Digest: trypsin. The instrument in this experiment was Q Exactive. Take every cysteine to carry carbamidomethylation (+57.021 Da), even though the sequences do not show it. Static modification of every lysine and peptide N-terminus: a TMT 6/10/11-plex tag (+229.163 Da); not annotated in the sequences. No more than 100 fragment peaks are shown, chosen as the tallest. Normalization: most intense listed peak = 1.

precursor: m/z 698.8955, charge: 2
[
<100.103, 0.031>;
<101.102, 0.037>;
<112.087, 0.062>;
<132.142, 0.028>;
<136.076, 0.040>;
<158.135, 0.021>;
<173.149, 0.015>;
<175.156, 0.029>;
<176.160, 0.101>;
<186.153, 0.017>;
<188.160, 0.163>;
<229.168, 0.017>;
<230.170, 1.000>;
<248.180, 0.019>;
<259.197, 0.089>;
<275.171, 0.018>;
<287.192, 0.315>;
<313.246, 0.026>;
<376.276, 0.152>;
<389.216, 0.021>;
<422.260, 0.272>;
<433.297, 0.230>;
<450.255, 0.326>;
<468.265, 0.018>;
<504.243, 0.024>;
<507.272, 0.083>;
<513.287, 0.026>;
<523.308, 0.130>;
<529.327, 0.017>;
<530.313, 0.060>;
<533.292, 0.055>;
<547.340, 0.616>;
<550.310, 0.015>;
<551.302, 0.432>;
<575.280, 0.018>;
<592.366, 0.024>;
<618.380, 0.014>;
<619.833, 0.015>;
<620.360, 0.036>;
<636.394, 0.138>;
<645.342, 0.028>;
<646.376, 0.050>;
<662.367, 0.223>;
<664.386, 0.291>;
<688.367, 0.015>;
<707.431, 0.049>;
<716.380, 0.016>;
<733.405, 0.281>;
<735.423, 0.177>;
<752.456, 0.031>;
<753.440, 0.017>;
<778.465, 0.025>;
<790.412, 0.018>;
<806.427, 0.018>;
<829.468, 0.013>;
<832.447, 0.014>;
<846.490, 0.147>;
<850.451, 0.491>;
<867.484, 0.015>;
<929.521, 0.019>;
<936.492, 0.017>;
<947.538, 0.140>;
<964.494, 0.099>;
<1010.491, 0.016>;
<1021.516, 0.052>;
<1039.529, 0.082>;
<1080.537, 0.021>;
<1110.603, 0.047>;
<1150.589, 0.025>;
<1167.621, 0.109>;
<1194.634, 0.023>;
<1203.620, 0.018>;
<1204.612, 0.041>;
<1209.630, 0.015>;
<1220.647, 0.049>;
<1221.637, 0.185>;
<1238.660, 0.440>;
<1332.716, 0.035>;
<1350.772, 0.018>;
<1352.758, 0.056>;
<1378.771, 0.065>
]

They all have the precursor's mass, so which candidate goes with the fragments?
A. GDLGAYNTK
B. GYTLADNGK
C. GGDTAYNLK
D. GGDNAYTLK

Final answer: B, GYTLADNGK. Series b and y, matched ions: 5 for A, 16 for B, 4 for C and 4 for D.

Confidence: 99%
Peak annotations:
imm. Y	136.076
intact tag	230.170
a1	259.197
b1	287.192
y1	376.276
a2	422.260
y2	433.297
b2	450.255
a3	523.308
y3-H2O	529.327
y3-NH3	530.313
b3-H2O	533.292
y3	547.340
b3	551.302
a4	636.394
y4-NH3	645.342
b4-H2O	646.376
y4	662.367
b4	664.386
a5	707.431
y5-NH3	716.380
y5	733.405
b5	735.423
y6-NH3	829.468
b6-H2O	832.447
y6	846.490
b6	850.451
y7-H2O	929.521
y7	947.538
b7	964.494
b8	1021.516
y8	1110.603